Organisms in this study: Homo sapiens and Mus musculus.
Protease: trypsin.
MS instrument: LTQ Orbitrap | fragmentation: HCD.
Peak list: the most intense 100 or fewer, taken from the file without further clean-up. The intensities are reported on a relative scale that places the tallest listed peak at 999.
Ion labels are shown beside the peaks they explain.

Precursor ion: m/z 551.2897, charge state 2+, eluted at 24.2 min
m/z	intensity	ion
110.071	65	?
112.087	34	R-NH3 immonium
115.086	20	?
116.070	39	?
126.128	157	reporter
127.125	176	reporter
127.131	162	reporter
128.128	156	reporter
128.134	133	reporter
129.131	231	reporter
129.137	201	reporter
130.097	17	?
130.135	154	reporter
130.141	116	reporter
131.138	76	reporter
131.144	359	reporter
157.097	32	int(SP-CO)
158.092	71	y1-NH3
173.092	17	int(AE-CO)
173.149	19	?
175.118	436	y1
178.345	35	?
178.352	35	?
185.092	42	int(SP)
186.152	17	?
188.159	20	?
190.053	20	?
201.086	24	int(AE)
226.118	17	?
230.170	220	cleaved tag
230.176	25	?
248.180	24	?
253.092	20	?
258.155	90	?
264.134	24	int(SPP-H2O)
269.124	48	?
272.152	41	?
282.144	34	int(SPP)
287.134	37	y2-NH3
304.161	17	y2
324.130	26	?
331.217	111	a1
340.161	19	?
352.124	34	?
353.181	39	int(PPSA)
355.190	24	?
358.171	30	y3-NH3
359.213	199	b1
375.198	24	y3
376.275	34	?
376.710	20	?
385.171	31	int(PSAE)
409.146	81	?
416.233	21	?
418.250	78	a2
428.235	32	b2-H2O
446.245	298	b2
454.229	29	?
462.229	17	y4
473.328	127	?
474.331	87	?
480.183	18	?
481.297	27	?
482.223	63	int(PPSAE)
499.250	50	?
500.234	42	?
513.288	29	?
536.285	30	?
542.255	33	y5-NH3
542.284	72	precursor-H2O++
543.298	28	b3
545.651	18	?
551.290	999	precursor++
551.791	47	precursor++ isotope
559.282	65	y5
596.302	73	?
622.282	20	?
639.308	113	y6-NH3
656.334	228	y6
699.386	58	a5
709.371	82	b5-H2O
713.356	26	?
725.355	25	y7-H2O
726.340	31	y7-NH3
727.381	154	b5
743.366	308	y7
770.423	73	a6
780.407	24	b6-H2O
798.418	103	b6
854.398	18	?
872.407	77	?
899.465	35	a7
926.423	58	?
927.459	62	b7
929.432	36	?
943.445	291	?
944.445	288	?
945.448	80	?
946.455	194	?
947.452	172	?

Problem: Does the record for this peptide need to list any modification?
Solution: Yes, it is modified: a TMT 6/10/11-plex tag on the N-terminus.

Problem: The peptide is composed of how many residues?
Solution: Peptide length = 8 residues.

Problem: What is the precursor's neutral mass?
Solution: Evaluating 2 × (m/z − 1.00728) gives 1100.565 Da.

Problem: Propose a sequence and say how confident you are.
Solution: [+229.1629]-ESPPSAER
Conf.: 0.99

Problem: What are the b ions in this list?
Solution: b1, b2, b3, b5, b6 and b7.

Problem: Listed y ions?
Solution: y1, y2, y3, y4, y5, y6 and y7.

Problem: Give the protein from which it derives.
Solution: Tensin-3 (Tns3, Q5SSZ5, Mus musculus), residues 933 to 940.